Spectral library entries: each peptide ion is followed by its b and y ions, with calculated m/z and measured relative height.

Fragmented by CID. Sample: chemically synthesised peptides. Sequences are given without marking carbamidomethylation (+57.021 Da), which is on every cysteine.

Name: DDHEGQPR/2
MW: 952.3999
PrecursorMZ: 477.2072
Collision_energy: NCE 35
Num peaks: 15
175.119 9 y1
231.061 2 b2
249.085 5 b4^2
272.172 16 y2
293.651 16 y5^2
341.625 10 b6^2
362.180 91 y6^2
368.120 3 b3
400.230 33 y3
419.694 61 y7^2
457.252 100 y4
497.163 23 b4
554.184 5 b5
586.294 28 y5
682.243 6 b6

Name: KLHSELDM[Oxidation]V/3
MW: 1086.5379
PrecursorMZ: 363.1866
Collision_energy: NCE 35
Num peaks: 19
118.086 2 y1
190.126 1 b3^2
233.642 1 b4^2
242.186 1 b2
265.122 1 y2
298.164 1 b5^2
354.706 14 b6^2
379.245 1 b3
380.149 1 y3
412.219 5 b7^2
466.277 1 b4
480.229 1 y8^2
485.737 100 b8^2
493.233 1 y4
595.320 1 b5
622.275 1 y5
708.404 1 b6
709.307 1 y6
823.431 1 b7

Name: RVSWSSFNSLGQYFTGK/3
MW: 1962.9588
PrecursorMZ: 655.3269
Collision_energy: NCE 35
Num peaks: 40
204.134 4 y2
256.177 2 b2
265.148 1 b4^2
305.182 13 y3
308.160 1 y5^2
343.209 3 b3
352.180 1 b6^2
372.190 3 y6^2
400.701 5 y7^2
425.714 3 b7^2
452.250 18 y4
457.243 6 y8^2
482.735 9 b8^2
526.251 26 b9^2
529.288 6 b4
557.780 12 y10^2
582.793 58 b10^2
611.304 12 b11^2
615.314 15 y5
616.320 11 b5
674.830 2 y12^2
675.333 10 b12^2
703.352 10 b6
718.346 4 y13^2
743.372 12 y6
756.865 16 b13^2
800.394 100 y7
830.399 20 b14^2
850.421 11 b7
854.902 2 y15^2
880.923 12 b15^2
904.436 1 y16^2
909.434 1 b16^2
913.478 10 y8
964.464 7 b8
1000.510 8 y9
1051.496 10 b9
1114.553 2 y10
1164.580 1 b10
1221.601 1 b11

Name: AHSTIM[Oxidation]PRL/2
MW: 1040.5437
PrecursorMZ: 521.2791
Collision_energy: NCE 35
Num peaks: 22
199.095 1 b4^2
209.103 56 b2
266.649 1 y4^2
288.203 1 y2
296.135 10 b3
323.191 1 y5^2
329.155 1 b6^2
373.715 1 y6^2
377.681 1 b7^2
385.256 13 y3
397.183 3 b4
455.732 12 b8^2
485.761 25 y8^2
510.267 5 b5
532.291 10 y4
645.375 9 y5
657.302 10 b6
746.423 28 y6
754.355 1 b7
833.455 100 y7
910.456 1 b8
970.514 1 y8

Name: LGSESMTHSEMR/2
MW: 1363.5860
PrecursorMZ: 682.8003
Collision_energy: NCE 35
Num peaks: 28
258.145 4 b3
306.159 73 y2
380.674 3 y6^2
387.187 5 b4
422.187 1 b8^2
435.202 14 y3
446.194 3 y7^2
474.219 5 b5
489.710 17 y8^2
522.234 74 y4
530.224 2 b10^2
554.232 18 y9^2
595.744 1 b11^2
597.748 77 y10^2
605.260 4 b6
626.258 55 y11^2
659.293 88 y5
706.308 3 b7
760.341 100 y6
843.367 37 b8
891.381 59 y7
930.399 12 b9
978.413 82 y8
1059.441 70 b10
1107.456 9 y9
1190.482 13 b11
1194.488 5 y10
1251.509 4 y11

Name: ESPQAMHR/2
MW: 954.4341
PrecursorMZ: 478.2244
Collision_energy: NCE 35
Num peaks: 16
175.119 4 y1
217.082 1 b2
312.178 8 y2
314.135 1 b3
370.187 100 y6^2
391.169 1 b7^2
413.703 13 y7^2
442.193 2 b4
443.218 8 y3
513.230 3 b5
514.255 9 y4
642.314 2 y5
644.271 2 b6
739.367 7 y6
781.330 3 b7
826.399 1 y7

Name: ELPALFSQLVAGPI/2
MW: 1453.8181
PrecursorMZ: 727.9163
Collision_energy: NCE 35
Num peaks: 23
229.155 8 y2
243.134 8 b2
286.176 6 y3
340.187 5 b3
357.213 11 y4
411.224 9 b4
456.282 18 y5
524.308 14 b5
569.366 100 y6
671.376 40 b6
697.424 41 y7
758.408 2 b7
784.456 3 y8
886.467 3 b8
931.525 8 y9
999.551 4 b9
1044.609 2 y10
1098.619 2 b10
1115.646 2 y11
1169.656 2 b11
1212.699 14 y12
1226.678 1 b12
1325.783 4 y13